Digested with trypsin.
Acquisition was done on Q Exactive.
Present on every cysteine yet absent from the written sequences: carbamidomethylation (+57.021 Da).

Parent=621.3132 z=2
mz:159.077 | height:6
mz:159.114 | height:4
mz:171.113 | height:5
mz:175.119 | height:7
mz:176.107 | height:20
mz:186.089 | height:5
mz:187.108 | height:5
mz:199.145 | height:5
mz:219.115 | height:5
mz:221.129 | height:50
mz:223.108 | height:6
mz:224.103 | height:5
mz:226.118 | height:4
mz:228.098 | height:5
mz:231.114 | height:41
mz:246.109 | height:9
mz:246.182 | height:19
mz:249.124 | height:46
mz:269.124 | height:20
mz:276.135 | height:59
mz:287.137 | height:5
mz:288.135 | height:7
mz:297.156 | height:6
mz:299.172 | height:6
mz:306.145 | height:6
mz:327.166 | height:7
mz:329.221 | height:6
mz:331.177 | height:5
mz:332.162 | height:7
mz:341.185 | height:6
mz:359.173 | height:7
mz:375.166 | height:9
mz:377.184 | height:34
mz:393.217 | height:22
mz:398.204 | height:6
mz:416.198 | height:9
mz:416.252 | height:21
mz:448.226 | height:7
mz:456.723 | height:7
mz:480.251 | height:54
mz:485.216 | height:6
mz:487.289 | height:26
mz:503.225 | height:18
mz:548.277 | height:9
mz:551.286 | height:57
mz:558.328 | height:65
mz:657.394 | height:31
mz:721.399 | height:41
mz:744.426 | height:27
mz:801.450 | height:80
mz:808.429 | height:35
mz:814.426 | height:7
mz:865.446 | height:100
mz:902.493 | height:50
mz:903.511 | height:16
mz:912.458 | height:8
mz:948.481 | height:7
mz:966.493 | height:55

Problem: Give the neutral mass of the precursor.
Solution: 1240.612 Da, where the mass equals 2 times (m/z − 1.00728).

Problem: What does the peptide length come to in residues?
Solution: Number of residues: 13.

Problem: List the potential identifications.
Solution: GAFTGSVAASM[Oxidation]VK
P(correct): 99%
Alternatives: none

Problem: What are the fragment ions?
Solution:
| m/z | ion |
|---|---|
| 865.446 | y9 |
| 801.450 | y9-64 |
| 558.328 | y6-64 |
| 276.135 | b3 |
| 551.286 | y5 |
| 966.493 | y10 |
| 480.251 | y4 |
| 902.493 | y10-64 |
| 221.129 | internal FT-28 |
| 249.124 | internal FT |
| 231.114 | internal FT-18 |
| 721.399 | y7 |
| 808.429 | y8 |
| 377.184 | b4 |
| 657.394 | y7-64 |
| 744.426 | y8-64 |
| 487.289 | y5-64 |
| 393.217 | y3 |
| 416.252 | y4-64 |
| 246.182 | y2 |
| 503.225 | b6-18 |
| 246.109 | internal TGS |
| 416.198 | b5-18 |
| 548.277 | y11-18(2+) |
| 288.135 | internal FTG-18 |
| 359.173 | b4-18 |
| 948.481 | y10-18 |
| 306.145 | internal FTG |
| 159.077 | internal TG |
| 329.221 | y3-64 |
| 187.108 | internal SV |
| 228.098 | internal TGS-18 |
| 219.115 | internal AF |
| 171.113 | internal VA |
| 159.114 | internal SV-28 |

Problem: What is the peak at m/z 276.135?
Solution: For m/z 276.135, the assignment is b3: the first 3 residues (GAF), charge 1+.

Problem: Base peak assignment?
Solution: The ion observed at m/z 865.446 is y9. It represents the last 9 residues (GSVAASMVK), charge 1+.

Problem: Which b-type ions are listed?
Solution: b3 and b4.